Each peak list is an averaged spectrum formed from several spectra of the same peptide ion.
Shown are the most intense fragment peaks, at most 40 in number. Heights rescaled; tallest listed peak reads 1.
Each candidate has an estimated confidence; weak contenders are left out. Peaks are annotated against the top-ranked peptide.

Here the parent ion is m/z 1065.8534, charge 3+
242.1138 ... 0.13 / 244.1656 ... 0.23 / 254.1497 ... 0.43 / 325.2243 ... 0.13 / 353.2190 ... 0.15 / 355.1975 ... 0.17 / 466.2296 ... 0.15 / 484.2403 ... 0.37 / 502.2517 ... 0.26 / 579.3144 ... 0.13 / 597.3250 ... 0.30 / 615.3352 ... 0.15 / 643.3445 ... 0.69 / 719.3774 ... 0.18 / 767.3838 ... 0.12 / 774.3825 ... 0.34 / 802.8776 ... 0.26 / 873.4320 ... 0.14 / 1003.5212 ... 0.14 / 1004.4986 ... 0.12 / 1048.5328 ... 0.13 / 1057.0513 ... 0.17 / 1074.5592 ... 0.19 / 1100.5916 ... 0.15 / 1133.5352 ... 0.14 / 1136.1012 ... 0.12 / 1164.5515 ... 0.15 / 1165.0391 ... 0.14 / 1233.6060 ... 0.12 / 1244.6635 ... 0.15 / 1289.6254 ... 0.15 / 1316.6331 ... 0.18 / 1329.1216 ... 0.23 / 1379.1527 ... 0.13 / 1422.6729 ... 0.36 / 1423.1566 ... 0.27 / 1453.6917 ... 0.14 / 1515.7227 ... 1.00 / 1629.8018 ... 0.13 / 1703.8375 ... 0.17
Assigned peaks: b3 (254.1497); a4 (325.2243); b4 (353.2190); y7 (767.3838); y19^2 (1164.5515); y19^2 iso1 (1165.0391); y12 (1316.6331); y22^2 (1329.1216); y13 (1453.6917)
Candidates, best first:
#1 PGVVSVSEIYQYYKEHGYETVVMGASFR (confidence 90%)
Elemental formula: C146H215N35O44S
Monoisotopic mass: 3194.5383 Da
Matched intensity: 19%
Bond coverage: 7 of 27
Species: Escherichia coli
Residues whose order the peaks leave open: P1-V3, S5-V6, S7-I9, Y10-E15, G17-V21, V22-R28

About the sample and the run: The sample is from Escherichia coli. Ions fragmented via HCD.